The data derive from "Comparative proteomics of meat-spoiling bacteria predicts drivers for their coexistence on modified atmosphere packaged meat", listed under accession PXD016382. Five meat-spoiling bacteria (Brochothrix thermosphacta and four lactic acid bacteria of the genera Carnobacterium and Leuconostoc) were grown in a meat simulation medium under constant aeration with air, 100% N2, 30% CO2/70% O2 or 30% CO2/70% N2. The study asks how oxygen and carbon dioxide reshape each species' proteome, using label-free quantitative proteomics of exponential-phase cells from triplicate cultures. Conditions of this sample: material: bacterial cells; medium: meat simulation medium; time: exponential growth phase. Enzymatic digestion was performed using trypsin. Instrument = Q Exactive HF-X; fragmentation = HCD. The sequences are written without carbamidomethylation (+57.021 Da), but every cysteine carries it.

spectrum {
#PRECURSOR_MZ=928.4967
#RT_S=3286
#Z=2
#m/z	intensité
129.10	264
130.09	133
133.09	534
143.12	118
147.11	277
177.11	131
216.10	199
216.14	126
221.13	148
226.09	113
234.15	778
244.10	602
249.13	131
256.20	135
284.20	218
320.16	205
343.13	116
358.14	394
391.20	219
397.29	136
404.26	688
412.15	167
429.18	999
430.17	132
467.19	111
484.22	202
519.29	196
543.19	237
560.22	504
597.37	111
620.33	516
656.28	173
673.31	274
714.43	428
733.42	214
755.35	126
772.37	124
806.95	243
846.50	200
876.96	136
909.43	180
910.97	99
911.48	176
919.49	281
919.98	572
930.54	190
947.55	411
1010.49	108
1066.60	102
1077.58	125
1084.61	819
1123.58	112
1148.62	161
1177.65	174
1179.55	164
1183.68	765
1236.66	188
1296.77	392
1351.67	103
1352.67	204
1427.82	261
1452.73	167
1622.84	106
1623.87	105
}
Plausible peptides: {"NENAMIVHTLITDGLSK": "very strong"}
Modifications: none
Chemical formula: C79H134N22O27S
Precursor mass error: +15.0 ppm
Species: Carnobacterium maltaromaticum
Neutral mass: 1854.979 Da
Matched peaks: 147.11: y1, 234.15: y2, 404.26: y4, 519.29: y5, 620.33: y6, 733.42: y7, 846.50: y8, 947.55: y9, 1084.61: y10, 1183.68: y11, 1296.77: y12, 1427.82: y13, 806.95: y15²⁺, 244.10: b2, 358.14: b3, 429.18: b4, 560.22: b5, 673.31: b6, 772.37: b7, 909.43: b8, 1010.49: b9, 1123.58: b10, 1236.66: b11, 1452.73: b13, 1622.84: b15, 129.10: y1-H2O, 130.09: y1-NH3, 216.14: y2-H2O, 1066.60: y10-H2O, 226.09: b2-H2O, 412.15: b4-NH3, 543.19: b5-NH3, 656.28: b6-NH3, 755.35: b7-NH3, 216.10: a2, 919.49: precursor-H2O²⁺, 919.98: precursor-NH3²⁺